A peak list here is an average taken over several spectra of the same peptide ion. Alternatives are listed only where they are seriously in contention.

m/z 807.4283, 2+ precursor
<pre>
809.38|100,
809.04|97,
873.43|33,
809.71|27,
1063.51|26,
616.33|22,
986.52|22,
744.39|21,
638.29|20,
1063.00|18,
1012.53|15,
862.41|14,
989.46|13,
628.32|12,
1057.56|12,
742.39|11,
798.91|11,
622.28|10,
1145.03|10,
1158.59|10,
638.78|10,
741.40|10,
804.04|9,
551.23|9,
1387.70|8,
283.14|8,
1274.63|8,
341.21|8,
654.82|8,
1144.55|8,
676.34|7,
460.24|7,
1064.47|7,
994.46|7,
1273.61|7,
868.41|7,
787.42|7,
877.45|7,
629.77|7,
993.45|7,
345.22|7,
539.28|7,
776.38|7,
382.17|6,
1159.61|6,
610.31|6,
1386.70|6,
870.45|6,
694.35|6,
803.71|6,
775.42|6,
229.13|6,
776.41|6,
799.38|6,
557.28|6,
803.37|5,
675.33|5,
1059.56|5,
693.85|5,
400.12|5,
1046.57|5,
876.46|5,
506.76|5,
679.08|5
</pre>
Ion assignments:
ion	m/z
y3+ +AVR	345.22
y4+ +D	460.24
y6+ +GV	616.33
y7+ +Q	744.39
y8+ +E	873.43
y9+ +L	986.52
y10+ +A	1057.56
y11+ +T	1158.59
y12+ +D	1273.61
y13+ +I	1386.70
y13++	693.85
b3+ +VQI	341.21
b5+ +DT	557.28
b6+ +A	628.32
b7+ +L	741.40
b8+ +E	870.45
b5-H2O+	539.28
b6-H2O+	610.31
precursor-NH3++	798.91
y13++ M+1	694.35
y11+ M+1	1159.61
y12+ M+1	1274.63
y13+ M+1	1387.70
Top candidate: VQIDTALEQGVDAVR
Confidence: 99%
Molecular formula: C68H116N20O25 | Explained intensity: 31% | Taxon: Zea mays | Stretches of unproven order: V1-Q2, G10-V11, A13-R15

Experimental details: This one is from Zea mays. Acquired with CID fragmentation.